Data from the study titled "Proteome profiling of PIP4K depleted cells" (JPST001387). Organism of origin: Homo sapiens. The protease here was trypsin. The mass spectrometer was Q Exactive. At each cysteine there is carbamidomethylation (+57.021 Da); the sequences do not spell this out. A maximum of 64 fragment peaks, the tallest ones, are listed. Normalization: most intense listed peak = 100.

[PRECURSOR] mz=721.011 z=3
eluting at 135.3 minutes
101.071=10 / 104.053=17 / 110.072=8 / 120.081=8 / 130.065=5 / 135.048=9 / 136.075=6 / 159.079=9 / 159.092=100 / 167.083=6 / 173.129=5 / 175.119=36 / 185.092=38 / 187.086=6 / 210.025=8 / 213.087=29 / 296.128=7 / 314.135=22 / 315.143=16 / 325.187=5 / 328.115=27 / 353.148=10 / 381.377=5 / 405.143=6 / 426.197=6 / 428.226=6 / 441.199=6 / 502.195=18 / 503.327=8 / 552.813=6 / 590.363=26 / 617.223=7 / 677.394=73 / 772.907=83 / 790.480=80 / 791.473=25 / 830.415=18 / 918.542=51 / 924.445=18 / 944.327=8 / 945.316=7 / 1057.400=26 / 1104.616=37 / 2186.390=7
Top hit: DPTGMDPDDIWQLSSSLKR, 0.99
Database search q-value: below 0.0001; Taxon: Homo sapiens
Interpreted peaks:
101.071  Q immonium
104.053  M immonium
159.092  W immonium
175.119  y1
185.092  a2
213.087  b2
296.128  b3-H2O
314.135  b3
315.143  int WQ
328.115  int DPD
353.148  b4-H2O
405.143  int TGMD
428.226  int IWQ
441.199  int PDDI
502.195  b5
503.327  y4
552.813  y9^2
590.363  y5
617.223  b6
677.394  y6
772.907  y13^2
790.480  y7
830.415  y14^2
918.542  y8
924.445  y16^2
944.327  b9
1057.400  b10
1104.616  y9